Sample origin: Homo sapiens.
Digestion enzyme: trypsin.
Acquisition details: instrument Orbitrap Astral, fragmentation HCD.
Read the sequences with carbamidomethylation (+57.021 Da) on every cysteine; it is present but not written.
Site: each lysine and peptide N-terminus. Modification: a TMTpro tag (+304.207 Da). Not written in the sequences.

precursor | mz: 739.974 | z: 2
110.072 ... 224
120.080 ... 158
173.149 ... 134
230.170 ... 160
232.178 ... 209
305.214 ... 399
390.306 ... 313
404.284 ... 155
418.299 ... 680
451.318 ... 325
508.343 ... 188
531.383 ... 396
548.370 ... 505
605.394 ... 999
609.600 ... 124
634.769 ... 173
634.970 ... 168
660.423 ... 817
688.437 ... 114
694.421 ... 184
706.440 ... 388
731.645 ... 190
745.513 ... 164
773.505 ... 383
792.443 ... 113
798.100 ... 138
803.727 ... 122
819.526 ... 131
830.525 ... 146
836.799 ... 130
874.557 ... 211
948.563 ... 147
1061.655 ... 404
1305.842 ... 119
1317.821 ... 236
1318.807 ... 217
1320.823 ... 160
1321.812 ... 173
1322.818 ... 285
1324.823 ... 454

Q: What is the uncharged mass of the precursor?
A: 1477.933 Da [(m/z − 1.00728) × 2].

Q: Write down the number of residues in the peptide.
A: The peptide is 8 residues long.

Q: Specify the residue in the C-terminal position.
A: Lysine, written K.

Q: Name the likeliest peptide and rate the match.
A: LLELTGPK (confidence 0.99)

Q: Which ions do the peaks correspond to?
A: 305.214 cleaved tag, 390.306 a1, 418.299 b1, 451.318 y1, 531.383 b2, 548.370 y2, 605.394 y3, 660.423 b3, 688.437 y4-H2O, 706.440 y4, 745.513 a4, 773.505 b4, 819.526 y5, 874.557 b5, 948.563 y6, 1061.655 y7

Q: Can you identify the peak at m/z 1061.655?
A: The ion y7 gives the peak at m/z 1061.655; it corresponds to the last 7 residues (LELTGPK), charge 1+.

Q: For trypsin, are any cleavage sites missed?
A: None.